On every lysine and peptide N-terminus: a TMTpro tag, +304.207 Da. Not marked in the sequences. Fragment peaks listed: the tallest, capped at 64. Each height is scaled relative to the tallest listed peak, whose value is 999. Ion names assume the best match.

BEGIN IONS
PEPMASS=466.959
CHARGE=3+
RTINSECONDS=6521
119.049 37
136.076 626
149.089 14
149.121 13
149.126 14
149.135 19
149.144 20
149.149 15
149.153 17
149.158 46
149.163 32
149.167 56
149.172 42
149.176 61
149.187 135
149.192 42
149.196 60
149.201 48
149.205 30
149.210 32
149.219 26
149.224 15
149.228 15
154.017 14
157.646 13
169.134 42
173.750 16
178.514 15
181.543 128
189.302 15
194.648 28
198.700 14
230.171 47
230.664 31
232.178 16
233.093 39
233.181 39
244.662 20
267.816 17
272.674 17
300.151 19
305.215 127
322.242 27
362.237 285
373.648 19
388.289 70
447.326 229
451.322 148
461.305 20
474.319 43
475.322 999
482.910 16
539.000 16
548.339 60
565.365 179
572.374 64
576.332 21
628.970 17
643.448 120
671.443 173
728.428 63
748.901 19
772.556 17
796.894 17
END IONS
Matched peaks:
- y1 +K, 451.322
- y2 +N, 565.365
- y3 +Y, 728.428
- b1 +G, 362.237
- b2 +L, 475.322
- b3 +P, 572.374
- b4 +V, 671.443
- y2-17, 548.339
- a2, 447.326
- a4, 643.448
- immonium Y, 136.076
- whole tag, 305.215
Putative peptide: GLPVYNK
Conf.: 0.99
Calculated mass: 1397.8528 Da | Matched intensity: 65% | Backbone bonds with an ion: 6 of 6 | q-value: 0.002 | Organism: Mus musculus

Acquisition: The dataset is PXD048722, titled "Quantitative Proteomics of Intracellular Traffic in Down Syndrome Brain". Sampled organism(s): Mus musculus. Enzyme used for proteolysis: trypsin. The mass spectrometer was Orbitrap Fusion.